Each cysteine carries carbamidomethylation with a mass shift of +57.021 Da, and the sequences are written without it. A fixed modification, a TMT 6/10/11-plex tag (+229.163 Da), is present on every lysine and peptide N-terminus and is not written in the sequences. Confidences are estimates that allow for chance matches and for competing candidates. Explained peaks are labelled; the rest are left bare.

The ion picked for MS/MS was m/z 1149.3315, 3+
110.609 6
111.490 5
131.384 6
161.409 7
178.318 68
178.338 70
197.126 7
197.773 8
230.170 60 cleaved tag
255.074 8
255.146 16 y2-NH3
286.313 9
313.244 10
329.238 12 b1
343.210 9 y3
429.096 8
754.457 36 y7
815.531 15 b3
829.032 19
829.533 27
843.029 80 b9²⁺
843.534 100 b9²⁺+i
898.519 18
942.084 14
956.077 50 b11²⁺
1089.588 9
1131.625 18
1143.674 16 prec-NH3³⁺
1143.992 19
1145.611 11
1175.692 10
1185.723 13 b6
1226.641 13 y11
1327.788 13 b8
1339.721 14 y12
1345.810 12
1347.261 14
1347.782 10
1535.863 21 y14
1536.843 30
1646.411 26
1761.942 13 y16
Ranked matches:
- VKEQLEAAKPEPVIEEVDLANLAPR | 0.90
Molecular formula: C146[13C]12H264N35[15N]3O46; Mass error: -2.1 ppm; Bonds covered: 10 of 24; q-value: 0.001; Source protein: Coiled-coil domain-containing protein 12 (CCDC12, Q8WUD4); Taxon: Homo sapiens; Neutral mass: 3444.973 Da; Residues the ladder does not order: K2-E3, Q4-E6, P10-E11, P12-V13, E15-D18, L19-L22, A23-R25

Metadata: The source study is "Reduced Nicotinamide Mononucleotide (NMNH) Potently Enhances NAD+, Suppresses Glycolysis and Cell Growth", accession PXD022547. Taxon: Homo sapiens. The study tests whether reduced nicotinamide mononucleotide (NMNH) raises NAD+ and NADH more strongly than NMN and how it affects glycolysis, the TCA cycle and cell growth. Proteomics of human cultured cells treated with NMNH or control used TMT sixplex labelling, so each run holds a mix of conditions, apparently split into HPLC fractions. Sample details: material: cultured cells. Digestion: trypsin. Acquisition: HCD on Orbitrap Fusion Lumos.